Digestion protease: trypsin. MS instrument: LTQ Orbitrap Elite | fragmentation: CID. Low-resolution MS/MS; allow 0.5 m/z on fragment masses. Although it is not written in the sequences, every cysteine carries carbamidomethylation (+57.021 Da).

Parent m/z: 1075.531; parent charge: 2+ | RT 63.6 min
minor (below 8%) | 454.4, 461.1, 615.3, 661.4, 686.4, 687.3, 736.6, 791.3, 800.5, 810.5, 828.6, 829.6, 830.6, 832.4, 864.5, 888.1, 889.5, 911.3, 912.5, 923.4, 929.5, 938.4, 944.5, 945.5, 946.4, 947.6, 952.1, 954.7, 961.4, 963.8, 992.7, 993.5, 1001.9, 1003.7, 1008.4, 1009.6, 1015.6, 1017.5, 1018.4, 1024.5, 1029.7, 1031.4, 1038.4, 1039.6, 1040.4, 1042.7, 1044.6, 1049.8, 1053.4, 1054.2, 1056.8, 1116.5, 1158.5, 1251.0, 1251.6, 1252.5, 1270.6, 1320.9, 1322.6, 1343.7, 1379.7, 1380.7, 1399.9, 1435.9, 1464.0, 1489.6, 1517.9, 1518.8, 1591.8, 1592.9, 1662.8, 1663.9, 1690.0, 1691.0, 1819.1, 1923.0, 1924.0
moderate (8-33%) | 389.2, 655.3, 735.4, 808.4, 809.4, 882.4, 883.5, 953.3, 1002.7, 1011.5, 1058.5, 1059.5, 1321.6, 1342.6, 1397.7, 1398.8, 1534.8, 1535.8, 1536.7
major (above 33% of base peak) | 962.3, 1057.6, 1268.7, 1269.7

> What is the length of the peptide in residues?
Its length is 18 residues.

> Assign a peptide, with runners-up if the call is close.
VQPYKHEPFTDFTVEANK
Probability correct: 99%

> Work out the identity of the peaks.
y4+ 461.1, y6+ 661.4, b6-H2O+ 735.4, y7-NH3+ 791.3, y7+ 808.4, y7+ isotope 809.4, b7-H2O+ 864.5, b7+ 882.4, b7+ isotope 883.5, y8+ 923.4, y16++ or b8-NH3+ 962.3, b17++ 1002.7, y9+ 1024.5, y11-NH3+ 1251.6, y11+ 1268.7, y11+ isotope 1269.7, b11+ 1342.6, b11+ isotope 1343.7, y12-H2O+ 1379.7, y12-H2O+ isotope 1380.7, y12+ 1397.7, y12+ isotope 1398.8, y13+ 1534.8, y13+ isotope 1535.8, y14+ 1662.8, y16+ 1923.0, y16+ isotope 1924.0

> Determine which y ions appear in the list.
y4, y6, y7, y8, y9, y11, y12, y13, y14 and y16.

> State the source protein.
1-pyrroline-5-carboxylate dehydrogenase (rocA, A0A7V9ZA40), residues 2 to 19.